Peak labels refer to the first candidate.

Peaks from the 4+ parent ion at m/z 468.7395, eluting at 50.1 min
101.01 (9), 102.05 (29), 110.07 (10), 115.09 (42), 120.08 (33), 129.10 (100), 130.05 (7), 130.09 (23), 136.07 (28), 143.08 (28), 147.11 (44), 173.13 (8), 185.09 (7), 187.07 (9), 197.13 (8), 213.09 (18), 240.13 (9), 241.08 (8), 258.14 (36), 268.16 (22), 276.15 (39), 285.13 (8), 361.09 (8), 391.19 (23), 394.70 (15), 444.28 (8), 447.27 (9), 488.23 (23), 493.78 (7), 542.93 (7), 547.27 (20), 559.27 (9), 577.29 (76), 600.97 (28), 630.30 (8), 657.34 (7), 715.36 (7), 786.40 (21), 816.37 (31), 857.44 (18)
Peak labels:
m/z 147.11: y1 +K
m/z 276.15: y2 +E
m/z 488.23: y4 +PD
m/z 559.27: y5 +A
m/z 630.30: y6 +A
m/z 816.37: y8 +AD
m/z 715.36: y14++
m/z 577.29: y17+++ +GSR
m/z 600.97: y18+++ +A
m/z 143.08: b2 +AA
m/z 657.34: b7
m/z 857.44: b9 +SL
m/z 129.10: y1-H2O
m/z 130.09: y1-NH3
m/z 258.14: y2-H2O
m/z 115.09: a2
m/z 185.09: internal PD-CO
m/z 187.07: internal AD
m/z 213.09: internal PD
m/z 240.13: internal AAP
m/z 102.05: imm. E
Best match: AAGSRDVSLAKADAAPDEK (high)
Chemical formula: C77H130N24O30 | Calculated monoisotopic mass: 1870.9385 Da | Mass error: -5.1 ppm | Share of listed intensity explained: 69% | Bonds covered: 11 of 18 | Protein: Polymeric immunoglobulin receptor (PIGR, P01833) | Protein positions: 567-585

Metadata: Origin (species): Homo sapiens. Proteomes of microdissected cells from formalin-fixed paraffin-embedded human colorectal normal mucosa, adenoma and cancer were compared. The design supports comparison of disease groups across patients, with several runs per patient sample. Recorded for this sample: material: colorectal tissue, microdissected cells (FFPE); clinical group: adenoma. The protease used was trypsin. The method of fragmentation was HCD.